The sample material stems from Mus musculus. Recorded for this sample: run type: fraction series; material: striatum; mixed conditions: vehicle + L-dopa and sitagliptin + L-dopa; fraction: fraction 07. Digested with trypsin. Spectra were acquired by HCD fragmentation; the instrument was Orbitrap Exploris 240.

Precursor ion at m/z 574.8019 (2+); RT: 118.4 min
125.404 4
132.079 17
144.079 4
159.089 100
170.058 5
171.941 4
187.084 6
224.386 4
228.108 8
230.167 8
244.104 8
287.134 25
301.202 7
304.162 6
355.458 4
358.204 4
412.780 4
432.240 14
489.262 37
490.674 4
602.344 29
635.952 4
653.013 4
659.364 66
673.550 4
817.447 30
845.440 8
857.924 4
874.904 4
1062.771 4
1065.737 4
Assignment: (+229.16)-AMGIGWWV (very strong, 99%)
Modifications: a TMT 6/10/11-plex tag on the N-terminus; Formula: C53[13C]4H82N11[15N]O11S; Theoretical neutral mass: 1147.6051 Da; Mass error: -13.8 ppm; Explained intensity: 72%; Bonds covered: 6 of 7; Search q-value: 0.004; From protein: DmX-like protein 2 (Dmxl2, Q8BPN8); Location: 1631-1638; Protein's organism: Mus musculus; Specificity: one end was not made by the enzyme
Assignments: 159.089: immonium W; 230.167: whole tag; 244.104: int(GW); 301.202: b1; 304.162: y2; 432.240: b2; 489.262: b3; 602.344: b4; 659.364: b5; 817.447: a6; 845.440: b6